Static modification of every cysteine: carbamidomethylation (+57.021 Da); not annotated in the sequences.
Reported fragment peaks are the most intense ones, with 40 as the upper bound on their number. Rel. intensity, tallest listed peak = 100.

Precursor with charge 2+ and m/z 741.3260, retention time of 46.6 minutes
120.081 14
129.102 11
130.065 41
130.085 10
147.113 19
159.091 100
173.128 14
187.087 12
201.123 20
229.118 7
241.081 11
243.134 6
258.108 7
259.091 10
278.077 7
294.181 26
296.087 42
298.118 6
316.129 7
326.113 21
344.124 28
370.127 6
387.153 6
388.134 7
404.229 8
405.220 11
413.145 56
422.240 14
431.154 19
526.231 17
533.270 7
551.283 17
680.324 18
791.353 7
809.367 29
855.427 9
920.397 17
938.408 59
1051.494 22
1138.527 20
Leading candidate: [+27.9949]-EWSLEEEEQFK
Assignment confidence: 0.90
Modified residues: formylation on the N-terminus
Explained intensity: 83%
Bond coverage: 9 of 10
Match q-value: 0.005
Source protein: Propionyl CoA carboxylase beta subunit (lpg1827, Q5ZUH1)
Stretches of unproven order: E1-W2
Ion assignments: 147.11 [y1], 294.18 [y2], 422.24 [y3], 551.28 [y4], 680.32 [y5], 809.37 [y6], 938.41 [y7], 1051.49 [y8], 1138.53 [y9], 344.12 [b2], 431.15 [b3], 129.10 [y1-H2O], 130.09 [y1-NH3], 404.23 [y3-H2O], 533.27 [y4-H2O], 791.35 [y6-H2O], 920.40 [y7-H2O], 326.11 [b2-H2O], 413.15 [b3-H2O], 526.23 [b4-H2O], 316.13 [a2], 173.13 [internal-SL-CO], 201.12 [internal-SL], 241.08 [internal-EE-H2O], 243.13 [internal-LE], 258.11 [internal-EQ], 259.09 [internal-EE], 370.13 [internal-EEE-H2O], 387.15 [internal-EEQ], 388.13 [internal-EEE], 120.08 [imm. F], 159.09 [imm. W]

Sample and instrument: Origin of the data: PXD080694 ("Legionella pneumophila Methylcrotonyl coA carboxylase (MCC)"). Organisms in this study: Legionella pneumophila subsp. pneumophila and Legionella pneumophila subsp. pneumophila str. Philadelphia 1. Sample details: strain: Philadelphia 1 (ATCC 33152); extract: StrepXT affinity purification, SDS-PAGE gel band. The peptides come from proteins digested with trypsin. Instrument used: Orbitrap Exploris 240.